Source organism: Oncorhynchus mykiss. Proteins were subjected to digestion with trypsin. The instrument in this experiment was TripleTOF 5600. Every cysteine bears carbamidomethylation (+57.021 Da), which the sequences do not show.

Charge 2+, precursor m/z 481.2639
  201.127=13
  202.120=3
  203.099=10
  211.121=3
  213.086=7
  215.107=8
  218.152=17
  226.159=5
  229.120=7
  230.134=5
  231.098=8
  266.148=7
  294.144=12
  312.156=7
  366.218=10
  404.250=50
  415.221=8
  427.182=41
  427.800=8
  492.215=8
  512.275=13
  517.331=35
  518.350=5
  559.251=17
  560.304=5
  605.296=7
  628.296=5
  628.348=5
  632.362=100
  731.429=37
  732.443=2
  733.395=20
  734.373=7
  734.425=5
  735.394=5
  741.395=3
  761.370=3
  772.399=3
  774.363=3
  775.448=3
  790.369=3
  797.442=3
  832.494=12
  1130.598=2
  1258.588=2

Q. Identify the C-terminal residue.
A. K (lysine).

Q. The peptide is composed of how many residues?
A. Residue count: 9.

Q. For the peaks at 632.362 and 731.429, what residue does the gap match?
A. The interval measures 99.067 and matches valine (V), residue mass 99.068.

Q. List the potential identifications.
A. ETVDISVAK, probability 0.99

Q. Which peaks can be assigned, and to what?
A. {"632.362": "y6", "404.250": "y4", "427.182": "b4-H2O", "731.429": "y7", "517.331": "y5", "218.152": "y2", "203.099": "a2", "366.218": "y7++", "231.098": "b2", "415.221": "internal VDIS", "213.086": "b2-H2O", "229.120": "internal DI", "312.156": "b3-H2O"}

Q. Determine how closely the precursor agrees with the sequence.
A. The m/z should be 481.2637 in theory, so the error is +0.5 ppm.